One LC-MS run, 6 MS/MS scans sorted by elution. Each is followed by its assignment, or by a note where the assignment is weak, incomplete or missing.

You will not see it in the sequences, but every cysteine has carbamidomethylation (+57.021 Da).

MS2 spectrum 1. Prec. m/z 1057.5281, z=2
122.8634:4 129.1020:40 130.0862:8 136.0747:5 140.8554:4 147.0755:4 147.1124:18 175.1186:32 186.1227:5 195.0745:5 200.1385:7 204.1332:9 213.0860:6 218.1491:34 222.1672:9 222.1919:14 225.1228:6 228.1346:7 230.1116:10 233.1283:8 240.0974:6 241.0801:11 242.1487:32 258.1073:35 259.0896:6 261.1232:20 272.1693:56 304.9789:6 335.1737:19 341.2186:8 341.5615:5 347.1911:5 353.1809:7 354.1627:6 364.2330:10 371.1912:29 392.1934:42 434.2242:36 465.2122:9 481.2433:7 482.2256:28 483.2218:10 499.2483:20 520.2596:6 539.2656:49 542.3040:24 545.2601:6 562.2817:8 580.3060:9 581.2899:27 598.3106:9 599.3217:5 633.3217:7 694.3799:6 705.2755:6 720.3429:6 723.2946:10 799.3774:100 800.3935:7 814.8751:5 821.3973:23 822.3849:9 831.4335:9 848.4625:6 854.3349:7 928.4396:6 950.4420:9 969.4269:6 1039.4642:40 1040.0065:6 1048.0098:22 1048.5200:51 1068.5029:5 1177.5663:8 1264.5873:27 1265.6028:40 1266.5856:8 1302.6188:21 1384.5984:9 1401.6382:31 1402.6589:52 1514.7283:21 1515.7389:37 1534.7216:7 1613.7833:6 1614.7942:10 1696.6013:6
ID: QELQVLHSNLETSAQSEAK as its M+2 isotope - 99%
Interpreted peaks: 1048.52: prec-17(2+) M+1 | 129.10: y1-18 | 1515.74: y14 M+1 | 434.22: y4 | 258.11: b2 | 218.15: y2 | 1401.64: y13 | 371.19: b3 | 482.23: b4-17 | 1264.59: y12 | 581.29: b5-17 | 821.40: y8 | 1048.01: prec-17(2+) | 1514.73: y14 | 499.25: b4 | 147.11: y1 | 241.08: b2-17 | 230.11: a2 | 1614.79: y15 M+1 | 598.31: b5 | 950.44: y9 | 580.31: b5-18 | 831.43: b7-17 | 341.22: LQV internal | 1177.57: y11 | 562.28: y5 | 130.09: y1-17 | 481.24: b4-18 | 633.32: y6 | 353.18: b3-18 | 200.14: y2-18 | 354.16: b3-17 | 720.34: y7 | 545.26: y5-17 | 848.46: b7 | 240.10: b2-18 | 1613.78: y15 | 694.38: b6-17 | 347.19: y3

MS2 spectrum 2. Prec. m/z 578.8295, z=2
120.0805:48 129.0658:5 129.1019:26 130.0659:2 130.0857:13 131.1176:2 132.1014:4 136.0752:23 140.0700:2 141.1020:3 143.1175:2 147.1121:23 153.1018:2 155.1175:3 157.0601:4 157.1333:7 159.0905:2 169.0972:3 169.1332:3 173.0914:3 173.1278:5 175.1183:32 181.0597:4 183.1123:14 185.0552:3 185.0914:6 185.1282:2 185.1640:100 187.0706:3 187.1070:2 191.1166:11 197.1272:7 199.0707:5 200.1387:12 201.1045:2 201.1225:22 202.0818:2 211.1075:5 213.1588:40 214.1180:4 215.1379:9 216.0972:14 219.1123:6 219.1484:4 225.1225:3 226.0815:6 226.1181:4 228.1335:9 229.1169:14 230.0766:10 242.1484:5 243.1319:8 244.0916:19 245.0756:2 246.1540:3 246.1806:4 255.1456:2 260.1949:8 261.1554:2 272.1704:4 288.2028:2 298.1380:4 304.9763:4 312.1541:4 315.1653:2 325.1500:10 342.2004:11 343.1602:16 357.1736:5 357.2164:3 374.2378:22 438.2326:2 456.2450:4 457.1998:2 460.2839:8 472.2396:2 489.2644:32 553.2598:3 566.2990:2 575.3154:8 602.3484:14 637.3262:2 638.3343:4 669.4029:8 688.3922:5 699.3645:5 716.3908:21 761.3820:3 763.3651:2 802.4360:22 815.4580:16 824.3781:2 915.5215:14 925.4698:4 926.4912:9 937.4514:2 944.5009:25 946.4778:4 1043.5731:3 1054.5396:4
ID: LVEVNLN(deam)NIK - 98%
Interpreted peaks: 185.16: a2 | 213.16: b2 | 489.26: y4 | 129.10: y1-18 | 944.50: y8 | 147.11: y1 | 374.24: y3 | 716.39: y6 | 343.16: EVN internal | 815.46: y7 | 602.35: y5 | 130.09: y1-17 | 342.20: b3 | 325.15: EVN-18 internal | 926.49: y8-18 | 260.19: y2 | 699.36: y6-17 | 456.25: EVNL internal | 1043.57: y9 | 472.24: y4-17 | 457.20: NLN(deam)N internal

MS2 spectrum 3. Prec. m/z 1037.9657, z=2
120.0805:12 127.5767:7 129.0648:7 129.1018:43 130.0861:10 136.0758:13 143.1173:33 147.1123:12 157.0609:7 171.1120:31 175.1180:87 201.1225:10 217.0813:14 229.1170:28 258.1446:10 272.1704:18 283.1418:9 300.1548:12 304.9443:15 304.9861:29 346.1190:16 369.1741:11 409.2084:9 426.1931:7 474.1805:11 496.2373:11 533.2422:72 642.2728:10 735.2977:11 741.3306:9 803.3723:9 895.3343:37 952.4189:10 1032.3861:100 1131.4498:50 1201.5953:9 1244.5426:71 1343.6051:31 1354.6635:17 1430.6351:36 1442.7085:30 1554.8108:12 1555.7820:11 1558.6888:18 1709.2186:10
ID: AVSEEGASVLVHCSDGWDR as its M+1 isotope - 99%
Interpreted peaks: 1032.39: y8 | 175.12: y1 | 533.24: y4 | 1244.54: y10 | 1131.45: y9 | 895.33: y7 | 1430.64: y12 | 143.12: a2 | 1343.61: y11 | 171.11: b2 | 1558.69: y14 | 346.12: SEE internal | 217.08: SE internal | 735.30: y6 | 369.17: b4-18 | 952.42: y17(2+) | 258.14: b3 | 129.06: GA internal

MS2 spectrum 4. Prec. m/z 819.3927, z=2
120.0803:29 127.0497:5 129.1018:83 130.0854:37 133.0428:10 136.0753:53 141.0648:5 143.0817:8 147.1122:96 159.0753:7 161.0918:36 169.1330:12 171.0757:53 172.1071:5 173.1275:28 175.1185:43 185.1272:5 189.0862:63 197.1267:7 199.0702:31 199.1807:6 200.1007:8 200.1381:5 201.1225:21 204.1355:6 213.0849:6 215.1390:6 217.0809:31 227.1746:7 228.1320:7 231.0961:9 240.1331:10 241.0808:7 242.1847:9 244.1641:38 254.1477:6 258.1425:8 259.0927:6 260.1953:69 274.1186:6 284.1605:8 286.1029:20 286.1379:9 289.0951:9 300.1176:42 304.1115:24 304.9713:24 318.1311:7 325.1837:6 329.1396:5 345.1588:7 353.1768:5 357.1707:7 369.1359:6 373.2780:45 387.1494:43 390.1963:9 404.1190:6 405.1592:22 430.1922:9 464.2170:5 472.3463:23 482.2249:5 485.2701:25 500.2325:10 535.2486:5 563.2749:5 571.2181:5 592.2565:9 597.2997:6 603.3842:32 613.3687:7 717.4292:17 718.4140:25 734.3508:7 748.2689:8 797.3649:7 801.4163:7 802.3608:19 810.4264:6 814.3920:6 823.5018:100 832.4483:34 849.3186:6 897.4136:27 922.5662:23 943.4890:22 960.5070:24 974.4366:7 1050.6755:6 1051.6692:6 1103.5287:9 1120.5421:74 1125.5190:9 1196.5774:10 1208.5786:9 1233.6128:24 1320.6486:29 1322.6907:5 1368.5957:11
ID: TSESLCQNN(deam)MVILK - 50% or TSESLCQN(deam)NMVILK - 45%
The fragments leave the site open.
Interpreted peaks, taking the likeliest candidate: 147.11: y1 | 129.10: y1-18 | 1120.54: y9 | 260.20: y2 | 189.09: b2 | 171.08: b2-18 | 373.28: y3 | 387.15: b4-18 | 300.12: b3-18 | 130.09: y1-17 | 161.09: a2 | 832.45: y7 | 603.38: y5 | 199.07: SE-18 internal | 217.08: SE internal | 1320.65: y11 | 173.13: SL-28 internal | 718.41: y6 | 960.51: y8 | 304.11: SES internal | 1233.61: y10 | 472.35: y4 | 405.16: b4 | 943.49: y8-17 | 201.12: SL internal | 286.10: SES-18 internal | 500.23: b5-18 | 133.04: immonium C(cam) | 242.18: y2-18 | 289.10: CQ internal | 1103.53: y9-17 | 227.17: IL internal | 318.13: b3 | 199.18: IL-28 internal | 274.12: LC internal

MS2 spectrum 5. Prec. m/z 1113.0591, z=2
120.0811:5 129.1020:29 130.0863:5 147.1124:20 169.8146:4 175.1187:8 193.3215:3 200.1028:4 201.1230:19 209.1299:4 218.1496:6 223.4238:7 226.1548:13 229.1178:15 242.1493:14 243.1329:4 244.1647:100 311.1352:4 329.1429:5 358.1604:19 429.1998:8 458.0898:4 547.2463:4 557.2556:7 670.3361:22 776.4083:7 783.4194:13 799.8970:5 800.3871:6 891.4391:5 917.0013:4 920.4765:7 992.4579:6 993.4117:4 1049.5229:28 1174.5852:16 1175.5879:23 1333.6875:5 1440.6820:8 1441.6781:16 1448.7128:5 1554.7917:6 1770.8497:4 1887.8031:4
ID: DIEAQLIHEPSVN(deam)GSSTTVPK as its M+2 isotope - 90%
Interpreted peaks: 244.16: y2 | 129.10: y1-18 | 1049.52: b9 | 1175.59: y12 M+1 | 670.34: b6 | 147.11: y1 | 358.16: b3 | 201.12: a2 | 1174.59: y12 | 1441.68: y14 M+1 | 229.12: b2 | 242.15: QL internal | 226.15: y2-18 | 783.42: b7 | 429.20: b4 | 1440.68: y14 | 920.48: b8 | 776.41: y8 | 557.26: b5 | 130.09: y1-17 | 891.44: y9 | 329.14: EAQ internal | 311.14: EAQ-18 internal | 200.10: AQ internal | 243.13: IE internal

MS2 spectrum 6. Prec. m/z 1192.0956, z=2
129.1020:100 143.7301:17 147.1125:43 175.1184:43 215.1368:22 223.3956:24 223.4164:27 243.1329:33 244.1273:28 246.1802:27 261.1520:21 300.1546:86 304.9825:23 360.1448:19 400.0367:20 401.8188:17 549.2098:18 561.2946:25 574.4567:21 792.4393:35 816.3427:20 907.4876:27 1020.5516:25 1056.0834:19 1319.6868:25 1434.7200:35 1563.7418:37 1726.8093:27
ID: LEGIDKYEDAEVLDSTSTGIVK as its M+1 isotope - 90%
Interpreted peaks: 129.10: y1-18 | 300.15: b3 | 147.11: y1 | 792.44: y8 | 1434.72: y14 | 243.13: b2 | 244.13: DK internal | 246.18: y2 | 1726.81: y16 | 1319.69: y13 | 1020.55: y10 | 215.14: a2

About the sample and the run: The sample was obtained from Mus musculus. Recorded for this sample: material: male germ cells; fraction: fraction 1. Protease: trypsin. The fragmentation method was HCD, and the measurements were made on Q Exactive HF.